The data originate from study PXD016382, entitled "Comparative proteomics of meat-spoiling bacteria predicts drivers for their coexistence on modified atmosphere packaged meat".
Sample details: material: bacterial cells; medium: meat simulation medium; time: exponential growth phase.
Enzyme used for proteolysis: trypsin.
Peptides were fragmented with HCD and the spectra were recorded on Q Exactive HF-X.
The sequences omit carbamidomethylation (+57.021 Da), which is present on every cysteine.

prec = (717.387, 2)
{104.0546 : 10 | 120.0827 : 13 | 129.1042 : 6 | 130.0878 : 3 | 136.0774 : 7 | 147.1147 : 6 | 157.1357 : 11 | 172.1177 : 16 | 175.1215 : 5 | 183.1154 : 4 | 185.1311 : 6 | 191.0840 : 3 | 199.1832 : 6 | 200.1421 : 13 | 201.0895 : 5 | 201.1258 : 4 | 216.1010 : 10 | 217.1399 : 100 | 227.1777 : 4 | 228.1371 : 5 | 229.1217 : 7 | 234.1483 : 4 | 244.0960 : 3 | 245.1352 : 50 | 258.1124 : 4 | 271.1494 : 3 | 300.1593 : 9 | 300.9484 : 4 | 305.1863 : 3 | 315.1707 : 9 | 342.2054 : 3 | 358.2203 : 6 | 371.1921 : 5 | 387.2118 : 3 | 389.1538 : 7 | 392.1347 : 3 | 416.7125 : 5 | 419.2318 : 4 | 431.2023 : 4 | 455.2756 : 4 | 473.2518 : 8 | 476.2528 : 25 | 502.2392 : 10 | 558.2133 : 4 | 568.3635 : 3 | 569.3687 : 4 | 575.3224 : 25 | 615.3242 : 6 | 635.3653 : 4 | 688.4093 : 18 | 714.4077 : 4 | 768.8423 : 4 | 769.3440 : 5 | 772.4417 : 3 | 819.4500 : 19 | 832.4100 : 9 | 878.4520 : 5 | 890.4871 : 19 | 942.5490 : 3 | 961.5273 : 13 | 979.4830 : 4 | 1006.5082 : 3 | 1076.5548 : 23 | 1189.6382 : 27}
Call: MILDAAMIVGNASK (prob. 0.99)
Modifications: none
Elemental formula: C61H108N16O19S2
Calculated mass: 1432.7418 Da
Explained intensity: 67%
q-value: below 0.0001
Residues the ladder does not order: M1-I2
Fragment matches: 147.1147 = y1+ | 234.1483 = y2+ | 305.1863 = y3+ | 419.2318 = y4+ | 476.2528 = y5+ | 575.3224 = y6+ | 688.4093 = y7+ | 819.4500 = y8+ | 890.4871 = y9+ | 961.5273 = y10+ | 1076.5548 = y11+ | 1189.6382 = y12+ | 245.1352 = b2+ | 358.2203 = b3+ | 473.2518 = b4+ | 615.3242 = b6+ | 129.1042 = y1-H2O+ | 130.0878 = y1-NH3+ | 217.1399 = a2+ | 199.1832 = int(IL-CO) | 201.1258 = int(LD-CO) | 227.1777 = int(IL) | 229.1217 = int(LD) | 258.1124 = int(DAA) | 300.1593 = int(LDA) | 342.2054 = int(ILD) | 387.2118 = int(AAMI) | 389.1538 = int(DAAM) | 104.0546 = M immonium